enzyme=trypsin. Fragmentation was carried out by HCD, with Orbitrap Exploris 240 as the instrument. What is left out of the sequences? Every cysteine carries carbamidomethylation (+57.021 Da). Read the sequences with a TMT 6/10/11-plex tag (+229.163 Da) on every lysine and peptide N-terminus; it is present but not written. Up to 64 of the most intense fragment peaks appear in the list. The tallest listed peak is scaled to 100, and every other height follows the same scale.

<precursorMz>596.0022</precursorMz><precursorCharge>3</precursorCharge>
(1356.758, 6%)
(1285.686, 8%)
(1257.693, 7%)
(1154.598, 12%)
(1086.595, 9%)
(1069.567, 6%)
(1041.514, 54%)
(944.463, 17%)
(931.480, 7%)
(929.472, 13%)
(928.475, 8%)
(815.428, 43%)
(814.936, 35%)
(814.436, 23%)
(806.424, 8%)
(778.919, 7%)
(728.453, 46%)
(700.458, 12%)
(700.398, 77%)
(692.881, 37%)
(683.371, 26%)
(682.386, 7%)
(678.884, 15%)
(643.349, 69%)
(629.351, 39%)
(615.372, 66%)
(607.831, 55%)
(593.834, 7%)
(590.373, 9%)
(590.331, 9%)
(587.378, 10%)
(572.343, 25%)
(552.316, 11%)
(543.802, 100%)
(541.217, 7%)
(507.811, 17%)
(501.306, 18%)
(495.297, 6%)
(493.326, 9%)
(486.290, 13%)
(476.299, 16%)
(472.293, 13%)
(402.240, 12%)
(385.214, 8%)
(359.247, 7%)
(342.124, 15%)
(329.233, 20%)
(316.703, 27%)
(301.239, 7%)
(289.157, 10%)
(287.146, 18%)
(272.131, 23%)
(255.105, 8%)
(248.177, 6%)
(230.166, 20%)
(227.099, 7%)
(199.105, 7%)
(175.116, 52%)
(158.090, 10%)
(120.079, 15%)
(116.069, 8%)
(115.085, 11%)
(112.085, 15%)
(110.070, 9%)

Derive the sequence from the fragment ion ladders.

Converting the precursor at m/z 596.0022 (3+) to neutral mass gives 1784.985 Da.

y series, read from the C-terminus, beginning at water plus a proton (19.018):
y1 175.116: +156.098 = R
y2 289.157: +114.041 = N
y3 402.240: +113.083 = L/I
y4 501.306: +99.066 = V
y5 572.343: +71.037 = A
y6 700.398: +128.055 = Q
y7 815.428: +115.030 = D
y8 944.463: +129.035 = E
y9 1041.514: +97.051 = P
y10 1154.598: +113.084 = L/I
Step from the last y ion to MH+: 631.39 = an unassigned stretch

In the b series, reading runs from the N-terminus and begins at a proton (1.007):
b1 329.233: +328.226 = V with the terminal +229.16
b2 476.299: +147.066 = F
b? 1086.595: +610.296 = an unassigned stretch
b? 1285.686: +199.091 = possibly A + Q (order not shown)

The complement of y 1154.598 lies 156.10 from b 476.299: R

The peptide in the match is VFRLPEDQAVINR, at 1785.010 Da by calculation. These steps cannot tell L from I.

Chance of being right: 99%
Fragment matches: 543.802 is b7(2+), 700.398 is y6, 643.349 is b9(2+), 615.372 is b3-NH3, 607.831 is b8(2+), 1041.514 is y9, 175.116 is y1, 728.453 is b4-NH3, 815.428 is y7, 692.881 is b10(2+), 316.703 is b3(2+), 683.371 is y6-NH3, 572.343 is y5, 272.131 is y2-NH3, 329.233 is b1, 230.166 is intact tag, 501.306 is y4, 944.463 is y8, 476.299 is b2, 342.124 is internal-PED, 120.079 is Imm-F, 112.085 is Imm-R-NH3, 486.290 is b6(2+), 402.240 is y3, 1154.598 is y10, 289.157 is y2, 158.090 is y1-NH3, 590.331 is parent-NH3(3+), 1086.595 is b7, 385.214 is y3-NH3, 1285.686 is b9, 227.099 is internal-PE, 301.239 is a1, 1257.693 is a9, 541.217 is internal-PEDQA, 199.105 is internal-PE-CO, 1069.567 is b7-NH3